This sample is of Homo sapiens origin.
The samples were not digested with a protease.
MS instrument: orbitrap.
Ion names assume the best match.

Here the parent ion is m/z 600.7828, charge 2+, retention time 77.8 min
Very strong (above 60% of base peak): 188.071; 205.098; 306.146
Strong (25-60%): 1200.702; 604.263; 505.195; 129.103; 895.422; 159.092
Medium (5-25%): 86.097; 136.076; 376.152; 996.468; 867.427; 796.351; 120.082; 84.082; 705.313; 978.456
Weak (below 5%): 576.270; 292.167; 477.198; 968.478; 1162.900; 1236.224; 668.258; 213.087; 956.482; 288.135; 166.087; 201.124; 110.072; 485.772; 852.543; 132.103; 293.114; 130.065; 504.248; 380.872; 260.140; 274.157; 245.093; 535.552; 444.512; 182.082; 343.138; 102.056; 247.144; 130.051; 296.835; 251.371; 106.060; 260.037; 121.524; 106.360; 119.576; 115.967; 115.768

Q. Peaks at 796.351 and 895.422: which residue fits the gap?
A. Peak-to-peak difference 99.071; matches valine (V), residue mass 99.068.

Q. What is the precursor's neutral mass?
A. That works out to 1199.551 Da: (m/z − 1.00728) × 2.

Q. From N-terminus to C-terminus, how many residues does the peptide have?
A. A total of 9 residues.

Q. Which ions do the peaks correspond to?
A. 205.10 (y1 +W), 306.15 (y2 +T), 292.17 (b2 +KY), 504.25 (b4 +PD), 796.35 (b6 +YE), 895.42 (b7 +V), 996.47 (b8 +T), 288.14 (y2-18), 274.16 (b2-18), 978.46 (b8-18), 867.43 (a7), 968.48 (a8), 376.15 (int YPD), 505.20 (int PDYE), 604.26 (int PDYEV), 705.31 (int PDYEVT), 84.08 (imm(K-17)), 102.06 (imm(E)), 136.08 (imm(Y)), 159.09 (imm(W))

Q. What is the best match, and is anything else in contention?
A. {"KYPDYEVTW": "confident, 99%"}

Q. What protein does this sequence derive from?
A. 14 kDa phosphohistidine phosphatase (PHPT1, Q9NRX4), residues 112 to 120.

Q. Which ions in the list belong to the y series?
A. y1 and y2.

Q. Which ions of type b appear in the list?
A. b2, b4, b6, b7 and b8.

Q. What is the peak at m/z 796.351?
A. What appears at m/z 796.351 is b6, namely the first 6 residues (KYPDYE), charge 1+.